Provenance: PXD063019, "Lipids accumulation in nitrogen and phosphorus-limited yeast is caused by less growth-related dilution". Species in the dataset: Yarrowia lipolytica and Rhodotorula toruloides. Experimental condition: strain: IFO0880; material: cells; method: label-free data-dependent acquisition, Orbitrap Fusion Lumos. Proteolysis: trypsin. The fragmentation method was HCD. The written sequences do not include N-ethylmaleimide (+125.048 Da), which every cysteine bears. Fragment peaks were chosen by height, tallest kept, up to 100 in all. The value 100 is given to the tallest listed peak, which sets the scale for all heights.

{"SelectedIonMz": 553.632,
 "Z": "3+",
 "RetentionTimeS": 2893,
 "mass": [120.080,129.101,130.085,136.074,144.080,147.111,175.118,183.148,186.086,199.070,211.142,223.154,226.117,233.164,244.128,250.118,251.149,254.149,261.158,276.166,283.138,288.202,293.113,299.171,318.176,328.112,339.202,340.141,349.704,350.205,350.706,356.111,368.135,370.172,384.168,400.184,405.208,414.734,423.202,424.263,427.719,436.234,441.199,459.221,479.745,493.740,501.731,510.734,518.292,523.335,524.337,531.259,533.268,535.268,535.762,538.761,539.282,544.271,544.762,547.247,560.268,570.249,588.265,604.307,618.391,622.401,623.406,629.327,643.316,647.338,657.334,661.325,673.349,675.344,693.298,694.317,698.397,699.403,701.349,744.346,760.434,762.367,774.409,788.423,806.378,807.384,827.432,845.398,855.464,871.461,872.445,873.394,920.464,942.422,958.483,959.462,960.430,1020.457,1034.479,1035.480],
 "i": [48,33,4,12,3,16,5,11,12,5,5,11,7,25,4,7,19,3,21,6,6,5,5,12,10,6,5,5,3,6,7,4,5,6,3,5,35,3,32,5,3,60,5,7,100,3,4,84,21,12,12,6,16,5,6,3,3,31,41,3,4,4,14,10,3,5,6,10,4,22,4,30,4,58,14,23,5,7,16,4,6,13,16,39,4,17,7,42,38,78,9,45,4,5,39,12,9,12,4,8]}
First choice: KFGAEAAIPLQQETR, near certain, 99%
Modified residues: none | Calculated mass: 1657.8788 Da | Matched intensity: 28% | Backbone bonds with an ion: 8 of 14 | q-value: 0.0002 | Neutral mass: 1657.874 Da
Peak identities:
175.118  y1
405.208  y3
661.325  y5
774.409  y6
871.461  y7
436.234  y7++
533.268  b5
604.307  b6
675.344  b7
788.423  b8
643.316  y5-H2O
427.719  y7-NH3++
657.334  b7-H2O
760.434  a8
339.202  int(PLQ)
120.080  imm(F)